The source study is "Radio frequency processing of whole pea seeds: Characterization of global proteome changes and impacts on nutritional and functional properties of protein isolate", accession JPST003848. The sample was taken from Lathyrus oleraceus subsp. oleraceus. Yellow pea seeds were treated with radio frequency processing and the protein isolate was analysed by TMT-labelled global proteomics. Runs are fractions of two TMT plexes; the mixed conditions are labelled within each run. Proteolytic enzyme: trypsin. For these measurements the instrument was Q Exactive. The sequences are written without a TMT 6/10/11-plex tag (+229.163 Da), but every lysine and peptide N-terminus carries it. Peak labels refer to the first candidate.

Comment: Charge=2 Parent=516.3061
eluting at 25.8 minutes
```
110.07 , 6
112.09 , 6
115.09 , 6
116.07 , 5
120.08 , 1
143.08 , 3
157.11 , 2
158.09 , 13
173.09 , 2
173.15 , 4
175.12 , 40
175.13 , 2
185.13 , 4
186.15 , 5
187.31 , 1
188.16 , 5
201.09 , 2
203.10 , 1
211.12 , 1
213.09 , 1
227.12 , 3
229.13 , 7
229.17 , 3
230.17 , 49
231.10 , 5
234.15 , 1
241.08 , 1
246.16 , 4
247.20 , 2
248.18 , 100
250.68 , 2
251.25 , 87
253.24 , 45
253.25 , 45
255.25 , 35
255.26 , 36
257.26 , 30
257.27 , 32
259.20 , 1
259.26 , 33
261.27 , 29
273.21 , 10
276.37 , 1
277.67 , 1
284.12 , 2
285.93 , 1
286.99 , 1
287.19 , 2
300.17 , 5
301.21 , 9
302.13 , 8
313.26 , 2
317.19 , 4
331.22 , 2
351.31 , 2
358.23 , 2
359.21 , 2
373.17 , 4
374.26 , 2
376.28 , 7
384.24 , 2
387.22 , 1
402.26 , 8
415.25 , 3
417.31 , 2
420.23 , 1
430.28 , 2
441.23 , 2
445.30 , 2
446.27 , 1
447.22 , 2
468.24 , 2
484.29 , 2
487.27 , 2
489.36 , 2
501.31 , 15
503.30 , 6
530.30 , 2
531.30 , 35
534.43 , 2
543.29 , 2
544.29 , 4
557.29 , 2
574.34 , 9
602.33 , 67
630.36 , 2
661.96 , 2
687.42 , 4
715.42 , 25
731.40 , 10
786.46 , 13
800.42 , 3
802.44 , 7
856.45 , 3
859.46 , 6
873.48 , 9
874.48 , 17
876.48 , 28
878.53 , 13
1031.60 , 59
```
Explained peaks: y1 (175.12), y2 (246.16), y3 (317.19), y4 (430.28), y5 (501.31), y6 (630.36), y7 (731.40), b1 (301.21), b2 (402.26), b3 (531.30), b4 (602.33), b5 (715.42), b6 (786.46), y1-H2O (157.11), y1-NH3 (158.09), y2-NH3 (229.13), y3-NH3 (300.17), y5-NH3 (484.29), b2-H2O (384.24), a1 (273.21), a2 (374.26), a3 (503.30), a4 (574.34), a5 (687.42), precursor (1031.60), TEA-H2O internal (284.12), TEA internal (302.13), R-NH3 immonium (112.09), cleaved tag (230.17)
Likeliest peptide: ATEAIAAR - firm, 99%
PTMs: only the fixed ones
Formula: C41[13C]4H79N12[15N]O14
Calculated mass: 1030.5974 Da
Backbone bonds with an ion: 7 of 7
Protein: Peroxisomal and mitochondrial division factor 2-like (KIW84_020424, A0A9D5B7B8)
Organism: Pisum sativum
Neutral mass: 1030.598 Da
Residues the ladder does not order: none